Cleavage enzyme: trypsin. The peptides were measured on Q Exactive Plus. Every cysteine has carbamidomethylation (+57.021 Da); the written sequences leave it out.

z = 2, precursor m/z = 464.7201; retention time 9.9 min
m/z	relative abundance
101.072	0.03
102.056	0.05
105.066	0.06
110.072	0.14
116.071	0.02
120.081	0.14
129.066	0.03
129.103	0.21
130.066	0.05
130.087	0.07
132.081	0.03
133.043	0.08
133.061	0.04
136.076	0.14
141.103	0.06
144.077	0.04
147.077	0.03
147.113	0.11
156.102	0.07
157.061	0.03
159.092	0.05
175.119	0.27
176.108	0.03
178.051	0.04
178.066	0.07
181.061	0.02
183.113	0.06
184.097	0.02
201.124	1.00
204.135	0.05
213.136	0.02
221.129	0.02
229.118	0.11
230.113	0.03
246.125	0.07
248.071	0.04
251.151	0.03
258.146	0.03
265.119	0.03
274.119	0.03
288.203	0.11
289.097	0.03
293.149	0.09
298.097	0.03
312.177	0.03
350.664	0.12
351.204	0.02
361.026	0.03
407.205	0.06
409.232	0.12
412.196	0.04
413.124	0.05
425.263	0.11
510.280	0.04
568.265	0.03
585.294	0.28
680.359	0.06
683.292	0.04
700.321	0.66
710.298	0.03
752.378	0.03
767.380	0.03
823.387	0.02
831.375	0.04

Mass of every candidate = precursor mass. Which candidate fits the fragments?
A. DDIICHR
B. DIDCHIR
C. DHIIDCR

Choice B (DIDCHIR).

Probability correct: 99%
Fragment ions: y1 +R 175.119; y2 +I 288.203; y3 +H 425.263; y4 +C 585.294; y4++ 293.149; y5 +D 700.321; y5++ 350.664; y6++ +I 407.205; b2 +DI 229.118; y4-NH3 568.265; y5-NH3 683.292; a2 201.124; int(HI) 251.151; int(CH) 298.097; int(DCH) 413.124; H immonium 110.072; C(cam) immonium 133.043